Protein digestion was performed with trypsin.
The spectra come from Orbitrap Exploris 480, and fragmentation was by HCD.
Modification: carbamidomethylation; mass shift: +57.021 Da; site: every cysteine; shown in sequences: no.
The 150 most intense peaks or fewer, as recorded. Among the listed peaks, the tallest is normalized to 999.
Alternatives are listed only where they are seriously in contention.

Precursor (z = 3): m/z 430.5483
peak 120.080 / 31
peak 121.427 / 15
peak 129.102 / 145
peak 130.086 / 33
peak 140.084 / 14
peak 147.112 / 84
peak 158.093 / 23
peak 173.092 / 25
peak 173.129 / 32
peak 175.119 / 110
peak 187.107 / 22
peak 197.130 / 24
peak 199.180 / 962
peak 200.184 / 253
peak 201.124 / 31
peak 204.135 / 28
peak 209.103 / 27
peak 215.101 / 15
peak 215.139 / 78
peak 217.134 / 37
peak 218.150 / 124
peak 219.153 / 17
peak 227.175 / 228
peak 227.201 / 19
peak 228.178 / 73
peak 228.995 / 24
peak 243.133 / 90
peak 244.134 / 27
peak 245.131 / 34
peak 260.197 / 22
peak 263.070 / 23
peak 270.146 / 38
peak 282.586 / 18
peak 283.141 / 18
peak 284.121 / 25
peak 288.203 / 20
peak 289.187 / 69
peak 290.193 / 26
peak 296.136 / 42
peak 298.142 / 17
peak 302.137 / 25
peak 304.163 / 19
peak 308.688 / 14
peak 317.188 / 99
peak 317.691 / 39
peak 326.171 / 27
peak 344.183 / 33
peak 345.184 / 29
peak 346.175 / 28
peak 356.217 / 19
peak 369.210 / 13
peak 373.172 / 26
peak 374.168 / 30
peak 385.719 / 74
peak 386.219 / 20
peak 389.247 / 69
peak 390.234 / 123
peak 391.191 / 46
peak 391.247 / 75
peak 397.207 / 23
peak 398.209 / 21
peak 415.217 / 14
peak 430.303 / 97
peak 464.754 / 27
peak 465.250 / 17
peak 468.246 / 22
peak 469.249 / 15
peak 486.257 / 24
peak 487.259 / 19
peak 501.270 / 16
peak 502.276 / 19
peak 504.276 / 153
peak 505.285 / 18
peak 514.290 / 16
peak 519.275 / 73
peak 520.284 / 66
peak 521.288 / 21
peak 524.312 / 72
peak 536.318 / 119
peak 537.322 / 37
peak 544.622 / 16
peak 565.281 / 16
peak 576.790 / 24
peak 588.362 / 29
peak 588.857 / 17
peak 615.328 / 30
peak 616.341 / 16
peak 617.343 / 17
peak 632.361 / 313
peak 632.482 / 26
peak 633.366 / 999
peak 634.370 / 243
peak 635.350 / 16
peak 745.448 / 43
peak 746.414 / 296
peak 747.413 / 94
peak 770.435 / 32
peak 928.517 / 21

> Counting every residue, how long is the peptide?
Its length is 11 residues.

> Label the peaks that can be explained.
imm F 120.080
y1-NH3 158.093
y1 175.119
b2 263.070
y2 288.203
int SAH 296.136
b3-CH4SO 298.142
int DVS 302.137
y5++ 317.188
y5++ M+1 317.691
int PFT 346.175
int DVSA 373.172
y6++ 385.719
y6++ M+1 386.219
y3 389.247
y8++ 464.754
y9++ 514.290
y4 536.318
y4 M+1 537.322
y5-NH3 616.341
y5 633.366
y5 M+1 634.370
y6 770.435
y8 928.517

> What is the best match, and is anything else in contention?
M[Oxidation]DVSAHPFTIR
Probability correct: 0.99

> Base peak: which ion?
m/z 633.366 is y5: the last 5 residues (PFTIR), charge 1+.

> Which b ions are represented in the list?
b2.